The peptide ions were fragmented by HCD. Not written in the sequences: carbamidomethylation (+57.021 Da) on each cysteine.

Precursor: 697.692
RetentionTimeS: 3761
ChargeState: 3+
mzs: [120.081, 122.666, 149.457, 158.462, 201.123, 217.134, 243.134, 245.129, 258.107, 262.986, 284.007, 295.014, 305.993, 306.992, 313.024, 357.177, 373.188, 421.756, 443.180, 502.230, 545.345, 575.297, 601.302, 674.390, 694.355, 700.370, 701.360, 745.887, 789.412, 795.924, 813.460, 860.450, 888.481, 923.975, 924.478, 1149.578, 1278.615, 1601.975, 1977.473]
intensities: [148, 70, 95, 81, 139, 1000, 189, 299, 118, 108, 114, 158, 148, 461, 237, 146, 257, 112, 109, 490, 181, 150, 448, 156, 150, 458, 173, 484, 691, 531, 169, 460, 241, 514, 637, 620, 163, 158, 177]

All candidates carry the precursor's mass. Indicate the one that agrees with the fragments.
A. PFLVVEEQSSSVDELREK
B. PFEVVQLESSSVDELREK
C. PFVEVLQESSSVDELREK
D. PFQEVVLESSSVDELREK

D
Matched b and y ions by option: 8 for A, 11 for B, 10 for C and 15 for D.

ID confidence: 99%
What each peak is:
* 120.081 = Imm-F
* 217.134 = a2
* 243.134 = internal LE
* 245.129 = b2
* 258.107 = internal QE
* 357.177 = internal QEV
* 373.188 = b3
* 502.230 = b4
* 545.345 = y4
* 575.297 = y10++
* 601.302 = b5
* 674.390 = y5
* 700.370 = b6
* 745.887 = y13++
* 789.412 = y6
* 813.460 = b7
* 888.481 = y7
* 923.975 = y16++
* 924.478 = b8-H2O
* 1149.578 = y10
* 1278.615 = y11